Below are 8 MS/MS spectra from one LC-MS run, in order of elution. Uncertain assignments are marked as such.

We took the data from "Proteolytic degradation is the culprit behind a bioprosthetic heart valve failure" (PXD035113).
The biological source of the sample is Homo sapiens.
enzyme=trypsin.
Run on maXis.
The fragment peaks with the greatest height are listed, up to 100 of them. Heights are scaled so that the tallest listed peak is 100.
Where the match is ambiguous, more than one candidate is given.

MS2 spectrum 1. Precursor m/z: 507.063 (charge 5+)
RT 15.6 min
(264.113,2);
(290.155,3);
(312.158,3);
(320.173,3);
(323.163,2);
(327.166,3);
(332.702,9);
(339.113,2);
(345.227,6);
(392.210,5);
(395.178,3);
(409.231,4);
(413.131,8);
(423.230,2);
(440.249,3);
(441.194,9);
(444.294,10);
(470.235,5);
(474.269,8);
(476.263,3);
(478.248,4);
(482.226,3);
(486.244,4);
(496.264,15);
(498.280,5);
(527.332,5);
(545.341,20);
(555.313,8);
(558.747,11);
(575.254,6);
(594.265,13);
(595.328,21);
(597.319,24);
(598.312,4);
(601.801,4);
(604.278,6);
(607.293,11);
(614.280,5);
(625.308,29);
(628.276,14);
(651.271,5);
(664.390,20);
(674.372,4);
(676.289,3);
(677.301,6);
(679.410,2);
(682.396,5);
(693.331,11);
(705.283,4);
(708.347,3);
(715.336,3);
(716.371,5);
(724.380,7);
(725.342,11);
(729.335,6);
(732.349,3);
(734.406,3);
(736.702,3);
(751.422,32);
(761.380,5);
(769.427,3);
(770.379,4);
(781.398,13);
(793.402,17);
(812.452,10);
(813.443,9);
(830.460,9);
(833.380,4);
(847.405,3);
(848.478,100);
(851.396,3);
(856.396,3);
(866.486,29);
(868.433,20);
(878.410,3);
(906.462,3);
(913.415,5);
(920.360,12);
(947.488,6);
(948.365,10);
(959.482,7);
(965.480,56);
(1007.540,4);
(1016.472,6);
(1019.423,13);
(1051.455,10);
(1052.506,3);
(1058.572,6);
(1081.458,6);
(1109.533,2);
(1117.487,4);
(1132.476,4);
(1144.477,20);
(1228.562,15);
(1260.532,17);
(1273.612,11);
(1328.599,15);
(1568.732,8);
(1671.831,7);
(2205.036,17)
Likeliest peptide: no reliable match

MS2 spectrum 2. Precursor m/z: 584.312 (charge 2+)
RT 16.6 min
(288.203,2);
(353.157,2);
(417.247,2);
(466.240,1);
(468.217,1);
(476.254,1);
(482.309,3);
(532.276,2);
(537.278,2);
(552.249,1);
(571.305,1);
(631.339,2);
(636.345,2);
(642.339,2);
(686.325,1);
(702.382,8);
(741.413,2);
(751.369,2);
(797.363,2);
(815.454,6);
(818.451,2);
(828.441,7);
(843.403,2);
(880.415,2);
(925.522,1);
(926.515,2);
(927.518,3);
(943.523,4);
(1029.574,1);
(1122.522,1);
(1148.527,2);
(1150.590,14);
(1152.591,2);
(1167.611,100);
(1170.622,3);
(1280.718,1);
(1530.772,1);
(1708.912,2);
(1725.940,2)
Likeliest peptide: no confident match

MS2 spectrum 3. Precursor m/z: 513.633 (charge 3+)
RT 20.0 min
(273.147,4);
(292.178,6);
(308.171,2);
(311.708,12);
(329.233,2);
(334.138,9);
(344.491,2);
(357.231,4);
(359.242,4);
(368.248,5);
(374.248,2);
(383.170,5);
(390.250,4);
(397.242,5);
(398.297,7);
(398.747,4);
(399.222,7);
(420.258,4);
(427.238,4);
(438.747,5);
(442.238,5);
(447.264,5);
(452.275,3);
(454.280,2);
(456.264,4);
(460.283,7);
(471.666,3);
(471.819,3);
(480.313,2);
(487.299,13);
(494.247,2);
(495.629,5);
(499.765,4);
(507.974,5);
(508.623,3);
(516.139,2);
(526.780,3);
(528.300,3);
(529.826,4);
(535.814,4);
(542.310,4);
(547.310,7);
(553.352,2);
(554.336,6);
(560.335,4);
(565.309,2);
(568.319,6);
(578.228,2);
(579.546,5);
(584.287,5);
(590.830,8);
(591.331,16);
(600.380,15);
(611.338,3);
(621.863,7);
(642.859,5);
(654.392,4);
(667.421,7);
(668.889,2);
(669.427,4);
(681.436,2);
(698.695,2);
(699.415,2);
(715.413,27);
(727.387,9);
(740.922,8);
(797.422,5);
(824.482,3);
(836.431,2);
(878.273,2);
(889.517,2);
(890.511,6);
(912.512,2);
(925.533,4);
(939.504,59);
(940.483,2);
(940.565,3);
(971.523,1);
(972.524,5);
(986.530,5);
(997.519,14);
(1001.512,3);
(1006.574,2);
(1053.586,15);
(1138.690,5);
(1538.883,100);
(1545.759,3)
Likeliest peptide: RVT[-18.0106]IM[+15.9949]PKDIQLAR [30%]
Ion assignments: 359.24 -> y3, 487.30 -> y4, 600.38 -> y5, 715.41 -> y6, 940.57 -> y8, 824.48 -> b7, 939.50 -> b8, 590.83 -> b10++, 292.18 -> y5-NH3++, 1538.88 -> p

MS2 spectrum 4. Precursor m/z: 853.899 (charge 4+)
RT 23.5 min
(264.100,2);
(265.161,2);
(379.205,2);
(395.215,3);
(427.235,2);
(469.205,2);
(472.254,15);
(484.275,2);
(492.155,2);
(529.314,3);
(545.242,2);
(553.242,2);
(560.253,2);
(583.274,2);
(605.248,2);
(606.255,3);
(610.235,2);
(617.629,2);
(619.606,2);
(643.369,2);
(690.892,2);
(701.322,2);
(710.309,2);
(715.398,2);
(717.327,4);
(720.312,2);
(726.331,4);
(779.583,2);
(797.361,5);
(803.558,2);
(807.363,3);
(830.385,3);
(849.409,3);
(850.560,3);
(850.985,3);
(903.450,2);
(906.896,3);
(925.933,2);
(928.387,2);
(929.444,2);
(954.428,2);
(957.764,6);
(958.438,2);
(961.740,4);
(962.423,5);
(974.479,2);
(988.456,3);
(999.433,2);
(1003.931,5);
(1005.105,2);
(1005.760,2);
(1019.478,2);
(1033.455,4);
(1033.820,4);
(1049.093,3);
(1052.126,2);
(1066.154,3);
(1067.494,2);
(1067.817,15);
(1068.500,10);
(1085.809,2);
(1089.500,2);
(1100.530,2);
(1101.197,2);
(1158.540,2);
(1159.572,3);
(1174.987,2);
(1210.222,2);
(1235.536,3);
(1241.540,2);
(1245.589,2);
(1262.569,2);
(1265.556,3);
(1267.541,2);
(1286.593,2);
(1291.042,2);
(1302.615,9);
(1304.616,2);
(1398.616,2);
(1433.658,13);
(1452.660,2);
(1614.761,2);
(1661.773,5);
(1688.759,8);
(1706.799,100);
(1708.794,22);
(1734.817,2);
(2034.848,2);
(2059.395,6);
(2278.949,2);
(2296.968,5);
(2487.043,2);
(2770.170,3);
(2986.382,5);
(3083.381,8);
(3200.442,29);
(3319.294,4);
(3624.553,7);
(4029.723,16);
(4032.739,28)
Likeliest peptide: LVTDLTKVH[+57.0215]TEC[+57.0215]C[+57.0215]HGDLLEC[+57.0215]ADDRADLAK [20%]; alternatively LVTDLTK[+57.0215]VHTEC[+57.0215]C[+57.0215]HGDLLEC[+57.0215]ADDRADLAK [15%]
The peaks do not settle the modification site.
Ion assignments, assuming the first: 903.45 -> y8, 974.48 -> y9, 1661.77 -> y15, 1174.99 -> y20++, 957.76 -> y24+++, 1033.82 -> y26+++, 3200.44 -> y27, 1067.49 -> y27+++, 643.37 -> b6, 1614.76 -> b13, 962.42 -> b16++, 1089.50 -> b28+++, 1734.82 -> b14-NH3, 849.41 -> p-H2O++++, 1706.80 -> p++

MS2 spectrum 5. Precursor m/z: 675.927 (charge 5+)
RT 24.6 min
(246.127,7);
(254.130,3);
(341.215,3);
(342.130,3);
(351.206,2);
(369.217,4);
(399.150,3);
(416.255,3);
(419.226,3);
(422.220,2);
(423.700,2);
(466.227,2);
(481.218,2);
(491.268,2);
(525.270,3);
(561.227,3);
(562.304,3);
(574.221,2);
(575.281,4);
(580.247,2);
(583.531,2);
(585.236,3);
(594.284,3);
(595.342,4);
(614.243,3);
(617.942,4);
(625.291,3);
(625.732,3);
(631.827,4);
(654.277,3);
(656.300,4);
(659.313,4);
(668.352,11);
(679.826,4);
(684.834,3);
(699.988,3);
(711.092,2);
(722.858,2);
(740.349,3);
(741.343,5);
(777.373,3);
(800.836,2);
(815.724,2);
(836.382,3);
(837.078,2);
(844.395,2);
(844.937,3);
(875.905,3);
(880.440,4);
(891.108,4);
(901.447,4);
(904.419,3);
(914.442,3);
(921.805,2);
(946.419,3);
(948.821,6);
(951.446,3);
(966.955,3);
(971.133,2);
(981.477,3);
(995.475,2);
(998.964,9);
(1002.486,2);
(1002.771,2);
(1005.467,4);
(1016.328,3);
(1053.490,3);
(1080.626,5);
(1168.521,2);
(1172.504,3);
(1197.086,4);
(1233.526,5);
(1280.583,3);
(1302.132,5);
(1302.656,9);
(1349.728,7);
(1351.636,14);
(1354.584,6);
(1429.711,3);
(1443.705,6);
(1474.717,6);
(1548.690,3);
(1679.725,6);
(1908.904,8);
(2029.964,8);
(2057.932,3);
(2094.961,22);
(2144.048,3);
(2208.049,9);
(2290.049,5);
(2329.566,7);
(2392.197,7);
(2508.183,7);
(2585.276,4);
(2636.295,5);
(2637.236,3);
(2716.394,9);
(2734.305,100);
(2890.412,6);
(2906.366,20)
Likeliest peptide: C[+57.0215]LPVTAPEN[+0.9840]GKIVSSAM[+15.9949]EPDREYHFGQAVR [90%]
Modified residues: carbamidomethylation on C1, deamidation on N9 and oxidation on M17
Calculated mass: 3374.6024 Da
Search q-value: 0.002
Protein match: Complement factor H (CFH, P08603)
Protein's organism: Homo sapiens
Ion assignments: 631.83 -> y10++, 1474.72 -> y12, 875.91 -> y14++, 2094.96 -> y18, 2208.05 -> y19, 1197.09 -> y21++, 2508.18 -> y22, 2637.24 -> y23, 2734.31 -> y24, 2906.37 -> y26, 1002.49 -> y27+++, 951.45 -> b18++, 946.42 -> y16-NH3++, 2144.05 -> y19-CH4SO, 246.13 -> a2, 342.13 -> internal PEN[+0.9840], 399.15 -> internal PEN[+0.9840]G

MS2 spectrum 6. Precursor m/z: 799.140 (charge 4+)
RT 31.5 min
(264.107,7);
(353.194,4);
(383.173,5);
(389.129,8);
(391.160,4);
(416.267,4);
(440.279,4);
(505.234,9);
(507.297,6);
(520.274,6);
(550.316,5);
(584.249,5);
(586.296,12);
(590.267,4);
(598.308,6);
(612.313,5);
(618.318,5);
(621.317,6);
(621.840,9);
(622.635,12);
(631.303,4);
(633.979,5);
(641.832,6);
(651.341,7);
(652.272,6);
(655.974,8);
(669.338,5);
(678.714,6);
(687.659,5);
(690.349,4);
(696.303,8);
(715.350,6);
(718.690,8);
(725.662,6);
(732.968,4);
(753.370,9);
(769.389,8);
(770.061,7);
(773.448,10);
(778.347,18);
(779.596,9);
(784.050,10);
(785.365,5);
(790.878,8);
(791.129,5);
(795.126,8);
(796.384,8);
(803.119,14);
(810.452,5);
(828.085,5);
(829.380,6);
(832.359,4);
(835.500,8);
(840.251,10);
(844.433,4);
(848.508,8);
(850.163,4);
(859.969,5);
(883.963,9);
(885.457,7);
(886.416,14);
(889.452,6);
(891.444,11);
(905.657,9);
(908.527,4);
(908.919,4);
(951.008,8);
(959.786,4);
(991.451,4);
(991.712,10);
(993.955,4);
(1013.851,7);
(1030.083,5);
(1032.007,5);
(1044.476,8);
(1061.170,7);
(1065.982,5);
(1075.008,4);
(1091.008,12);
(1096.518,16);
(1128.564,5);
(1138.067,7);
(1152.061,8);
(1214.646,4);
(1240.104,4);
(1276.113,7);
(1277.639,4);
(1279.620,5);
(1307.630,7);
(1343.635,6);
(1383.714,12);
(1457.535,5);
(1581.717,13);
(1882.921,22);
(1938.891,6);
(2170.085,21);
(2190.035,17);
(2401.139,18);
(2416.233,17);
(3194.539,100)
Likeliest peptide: HSTIFENLANKADRDQYE[+57.0215]LLC[+57.0215]LDNTR [10%]; alternatively HSTIFENLANKAD[+57.0215]RDQYELLC[+57.0215]LDNTR [10%]; alternatively HSTIFENLANKADRD[+57.0215]QYELLC[+57.0215]LDNTR [10%]
The peaks do not settle the modification site.
Ion assignments, assuming the first: 505.23 -> y4, 618.32 -> y5, 778.35 -> y6, 891.44 -> y7, 1938.89 -> y15, 1091.01 -> y17++, 1240.10 -> y20++, 586.30 -> b5, 715.35 -> b6, 829.38 -> b7, 2190.04 -> b18, 1152.06 -> b19++, 2416.23 -> b20, 993.96 -> b17-NH3++, 1279.62 -> b21-H2O++

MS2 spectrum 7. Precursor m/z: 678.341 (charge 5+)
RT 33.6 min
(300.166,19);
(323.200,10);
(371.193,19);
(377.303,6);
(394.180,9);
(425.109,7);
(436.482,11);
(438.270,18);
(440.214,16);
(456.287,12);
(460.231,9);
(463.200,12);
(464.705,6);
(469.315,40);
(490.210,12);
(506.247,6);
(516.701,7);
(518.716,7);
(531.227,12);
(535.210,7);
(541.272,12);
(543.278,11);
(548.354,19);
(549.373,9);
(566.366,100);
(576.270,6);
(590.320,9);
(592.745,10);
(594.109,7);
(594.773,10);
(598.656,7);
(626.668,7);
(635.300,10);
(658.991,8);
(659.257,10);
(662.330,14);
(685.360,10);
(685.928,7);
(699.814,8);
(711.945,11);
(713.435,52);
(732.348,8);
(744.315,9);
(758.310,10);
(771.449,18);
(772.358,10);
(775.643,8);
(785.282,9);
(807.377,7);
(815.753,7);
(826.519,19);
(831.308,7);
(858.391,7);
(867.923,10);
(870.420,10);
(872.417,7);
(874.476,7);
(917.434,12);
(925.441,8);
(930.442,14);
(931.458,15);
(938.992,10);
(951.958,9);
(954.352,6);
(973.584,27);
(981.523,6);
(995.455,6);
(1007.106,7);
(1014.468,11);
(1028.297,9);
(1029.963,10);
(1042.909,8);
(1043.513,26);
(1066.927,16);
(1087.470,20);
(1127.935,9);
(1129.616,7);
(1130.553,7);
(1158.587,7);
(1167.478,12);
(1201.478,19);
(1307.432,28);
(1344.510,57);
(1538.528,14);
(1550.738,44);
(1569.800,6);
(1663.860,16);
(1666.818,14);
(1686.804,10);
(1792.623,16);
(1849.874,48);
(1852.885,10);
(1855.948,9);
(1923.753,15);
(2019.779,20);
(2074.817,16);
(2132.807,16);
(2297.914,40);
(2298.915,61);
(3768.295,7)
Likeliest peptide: VESKYGPPC[+57.0215]PSC[+57.0215]PAPEFLGGPSVFLFPPKPK isolated at M+1 [60%]
Ion assignments: 469.32 -> y4, 566.37 -> y5, 713.44 -> y6, 826.52 -> y7, 973.58 -> y8

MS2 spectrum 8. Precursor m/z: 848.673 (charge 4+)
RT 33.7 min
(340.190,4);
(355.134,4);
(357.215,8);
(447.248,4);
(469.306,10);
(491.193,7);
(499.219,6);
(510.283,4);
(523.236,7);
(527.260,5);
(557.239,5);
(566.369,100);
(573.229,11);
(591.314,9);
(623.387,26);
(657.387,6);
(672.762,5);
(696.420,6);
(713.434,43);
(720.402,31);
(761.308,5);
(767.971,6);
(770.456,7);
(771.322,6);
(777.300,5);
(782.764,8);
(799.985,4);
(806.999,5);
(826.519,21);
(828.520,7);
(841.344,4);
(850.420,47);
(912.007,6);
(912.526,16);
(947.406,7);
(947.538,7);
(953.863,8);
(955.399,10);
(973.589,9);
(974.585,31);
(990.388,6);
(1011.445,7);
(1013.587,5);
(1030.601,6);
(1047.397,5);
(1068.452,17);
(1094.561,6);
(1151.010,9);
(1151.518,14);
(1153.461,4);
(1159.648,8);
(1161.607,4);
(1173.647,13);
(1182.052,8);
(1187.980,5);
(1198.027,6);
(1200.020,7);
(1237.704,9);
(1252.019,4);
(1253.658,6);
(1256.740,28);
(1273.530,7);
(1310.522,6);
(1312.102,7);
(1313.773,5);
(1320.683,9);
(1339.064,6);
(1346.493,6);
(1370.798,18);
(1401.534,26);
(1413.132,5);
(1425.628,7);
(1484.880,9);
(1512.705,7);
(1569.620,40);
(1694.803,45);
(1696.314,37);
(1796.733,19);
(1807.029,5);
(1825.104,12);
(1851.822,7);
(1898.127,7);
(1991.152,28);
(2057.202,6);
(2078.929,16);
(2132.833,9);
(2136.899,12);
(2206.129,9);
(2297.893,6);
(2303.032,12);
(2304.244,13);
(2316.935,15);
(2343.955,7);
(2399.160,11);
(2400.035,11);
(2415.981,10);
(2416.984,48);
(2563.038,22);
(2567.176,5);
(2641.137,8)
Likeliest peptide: SC[+57.0215]DKTH[+57.0215]TC[+57.0215]PPC[+57.0215]PAPELLGGPSVFLFPPKPK [25%]
Ion assignments: 469.31 -> y4, 566.37 -> y5, 713.43 -> y6, 357.22 -> y6++, 826.52 -> y7, 973.59 -> y8, 1256.74 -> y11, 1313.77 -> y12, 657.39 -> y12++, 1370.80 -> y13, 947.54 -> y18++, 1991.15 -> y19, 491.19 -> b4, 1047.40 -> b8, 1401.53 -> b11, 1569.62 -> b13, 1011.45 -> b17++, 2078.93 -> b18, 1068.45 -> b19++, 696.42 -> y6-NH3, 2303.03 -> b21-NH3, 1151.52 -> b21-H2O++, 523.24 -> internal PPC[+57.0215]PA